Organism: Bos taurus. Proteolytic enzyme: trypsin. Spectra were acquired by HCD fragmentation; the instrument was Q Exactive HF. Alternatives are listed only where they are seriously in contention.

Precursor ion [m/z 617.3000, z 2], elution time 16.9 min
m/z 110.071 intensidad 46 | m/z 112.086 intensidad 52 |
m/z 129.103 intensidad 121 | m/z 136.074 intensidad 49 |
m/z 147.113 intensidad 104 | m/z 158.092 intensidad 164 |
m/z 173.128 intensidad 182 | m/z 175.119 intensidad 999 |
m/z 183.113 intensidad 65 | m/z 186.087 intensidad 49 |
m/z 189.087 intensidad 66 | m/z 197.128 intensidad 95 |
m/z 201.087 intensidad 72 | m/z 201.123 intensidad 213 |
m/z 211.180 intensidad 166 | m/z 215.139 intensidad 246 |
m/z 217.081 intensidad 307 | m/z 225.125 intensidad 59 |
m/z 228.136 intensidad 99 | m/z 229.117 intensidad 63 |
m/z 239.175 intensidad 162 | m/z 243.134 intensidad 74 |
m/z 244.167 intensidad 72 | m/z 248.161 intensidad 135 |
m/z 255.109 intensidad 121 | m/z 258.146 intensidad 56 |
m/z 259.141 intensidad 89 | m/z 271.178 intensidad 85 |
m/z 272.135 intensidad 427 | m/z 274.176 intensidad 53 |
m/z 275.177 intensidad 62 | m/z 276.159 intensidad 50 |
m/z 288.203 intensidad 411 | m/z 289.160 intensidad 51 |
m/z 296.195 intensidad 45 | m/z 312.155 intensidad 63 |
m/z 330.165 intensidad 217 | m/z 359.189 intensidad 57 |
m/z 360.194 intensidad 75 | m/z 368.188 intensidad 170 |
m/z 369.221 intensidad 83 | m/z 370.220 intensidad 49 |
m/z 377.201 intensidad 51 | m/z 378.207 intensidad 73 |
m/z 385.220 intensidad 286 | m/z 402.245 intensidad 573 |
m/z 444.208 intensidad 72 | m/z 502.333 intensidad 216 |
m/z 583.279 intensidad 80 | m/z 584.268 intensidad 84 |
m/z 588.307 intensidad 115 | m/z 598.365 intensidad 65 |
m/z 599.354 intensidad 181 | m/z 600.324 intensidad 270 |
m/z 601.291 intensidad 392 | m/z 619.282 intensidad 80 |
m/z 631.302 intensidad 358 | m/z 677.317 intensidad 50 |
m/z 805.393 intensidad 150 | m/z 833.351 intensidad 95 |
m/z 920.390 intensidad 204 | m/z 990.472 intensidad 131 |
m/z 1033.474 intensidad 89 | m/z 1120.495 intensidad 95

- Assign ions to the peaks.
  - 147.113: y1
- 631.302: y7
- 833.351: y9
- 920.390: y10
- 1033.474: y11
- 1120.495: y12
- 201.123: b2
- 129.103: y1-H2O
- 183.113: b2-H2O
- 296.195: b3-H2O
- 173.128: a2

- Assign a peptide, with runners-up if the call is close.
  ISLSSDPSGGAN[+0.9840]K
Probability: 90%

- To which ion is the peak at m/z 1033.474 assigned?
  It is y11 at m/z 1033.474: the last 11 residues (LSSDPSGGANK), charge 1+.

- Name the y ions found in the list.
  y1, y7, y9, y10, y11 and y12.

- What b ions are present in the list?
  b2.